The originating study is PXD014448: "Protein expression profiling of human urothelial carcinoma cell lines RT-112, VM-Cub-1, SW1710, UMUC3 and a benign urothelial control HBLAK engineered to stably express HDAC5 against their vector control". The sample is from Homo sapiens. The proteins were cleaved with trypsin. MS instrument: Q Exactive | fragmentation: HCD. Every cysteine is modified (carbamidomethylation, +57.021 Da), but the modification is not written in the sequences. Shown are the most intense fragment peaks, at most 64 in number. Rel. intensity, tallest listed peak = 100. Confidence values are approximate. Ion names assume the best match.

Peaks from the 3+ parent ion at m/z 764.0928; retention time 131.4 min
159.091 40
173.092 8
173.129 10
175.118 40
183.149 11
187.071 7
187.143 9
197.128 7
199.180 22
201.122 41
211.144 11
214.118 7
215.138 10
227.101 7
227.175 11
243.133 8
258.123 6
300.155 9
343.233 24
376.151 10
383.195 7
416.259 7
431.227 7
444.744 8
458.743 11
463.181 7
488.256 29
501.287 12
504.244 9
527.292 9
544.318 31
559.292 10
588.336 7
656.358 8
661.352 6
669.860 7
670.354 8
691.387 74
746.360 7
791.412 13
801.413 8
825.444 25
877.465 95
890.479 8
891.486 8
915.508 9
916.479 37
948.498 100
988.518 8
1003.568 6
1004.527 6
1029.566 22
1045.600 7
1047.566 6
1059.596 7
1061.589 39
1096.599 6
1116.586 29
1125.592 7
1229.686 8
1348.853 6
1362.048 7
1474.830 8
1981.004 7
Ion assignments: y1 +R (175.118) | y3 +QI (416.259) | y4 +Q (544.318) | y5 +F (691.387) | y6 +W (877.465) | y7 +A (948.498) | y8 +I (1061.589) | y15 2+ (915.508) | b2 +LS (201.122) | b10 (1116.586) | b11 +L (1229.686) | y4-NH3 (527.292) | y16-NH3 2+ (988.518) | a2 (173.129) | int(EG) (187.071) | int(LL-CO) (199.180) | int(LE-CO) (215.138) | int(LL) (227.175) | int(LE) (243.133) | int(AW) (258.123) | int(LEG) (300.155) | int(PYD) (376.151) | int(SPYD) (463.181) | int(PYDK) (504.244) | W immonium (159.091)
Best candidate: LSPYDKLEGLLIAWFQQIR - near certain, 99%
Calculated monoisotopic mass: 2289.2521 Da; Mass error: +1.9 ppm; Explained intensity: 61%; Bonds covered: 10 of 18; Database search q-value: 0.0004